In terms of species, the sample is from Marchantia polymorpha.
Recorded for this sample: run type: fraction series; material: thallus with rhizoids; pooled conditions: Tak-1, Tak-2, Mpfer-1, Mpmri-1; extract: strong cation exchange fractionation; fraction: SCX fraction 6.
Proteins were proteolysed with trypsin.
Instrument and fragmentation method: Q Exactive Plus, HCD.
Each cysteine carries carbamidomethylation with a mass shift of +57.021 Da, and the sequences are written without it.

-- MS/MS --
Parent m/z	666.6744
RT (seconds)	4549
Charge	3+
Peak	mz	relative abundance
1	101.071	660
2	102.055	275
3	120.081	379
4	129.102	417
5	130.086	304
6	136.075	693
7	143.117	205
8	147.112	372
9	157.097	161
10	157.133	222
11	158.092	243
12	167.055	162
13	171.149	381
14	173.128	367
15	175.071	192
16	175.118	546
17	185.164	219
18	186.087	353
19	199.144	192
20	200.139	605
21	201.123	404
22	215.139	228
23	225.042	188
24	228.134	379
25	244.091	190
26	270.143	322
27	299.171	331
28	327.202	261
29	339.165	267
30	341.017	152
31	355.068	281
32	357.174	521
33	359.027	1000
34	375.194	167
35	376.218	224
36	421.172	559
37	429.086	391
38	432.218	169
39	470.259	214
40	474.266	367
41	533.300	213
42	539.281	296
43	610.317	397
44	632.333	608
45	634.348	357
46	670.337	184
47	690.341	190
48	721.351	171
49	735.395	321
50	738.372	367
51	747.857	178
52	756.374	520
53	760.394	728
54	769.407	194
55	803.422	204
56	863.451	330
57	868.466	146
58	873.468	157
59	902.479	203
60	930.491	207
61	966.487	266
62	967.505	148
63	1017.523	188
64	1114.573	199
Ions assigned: 175.118: y1, 533.300: y5, 634.348: y6, 735.395: y7, 863.451: y8, 756.374: y14^2+, 186.087: b2, 299.171: b3, 670.337: b7-17, 158.092: a2, 101.071: imm. Q, 136.075: imm. Y
Putative peptide: NALSTLSPSTYQTTSLASR 90%
Elemental formula: C84H140N24O32
Precursor mass error: -2.6 ppm
Explained intensity: 23%
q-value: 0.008
Source protein: Putative ATP synthase protein YMF19 (YMF19, P38462)
Observed mass: 1997.001 Da
Likely interfering peptide: VVQFVTNNEDLQAYSAAK (3+), giving 147.112: y1, 199.144: b2, 327.202: b3, 376.218: y4, 474.266: b4, 539.281: y5, 610.317: y6, 738.372: y7, 966.487: y9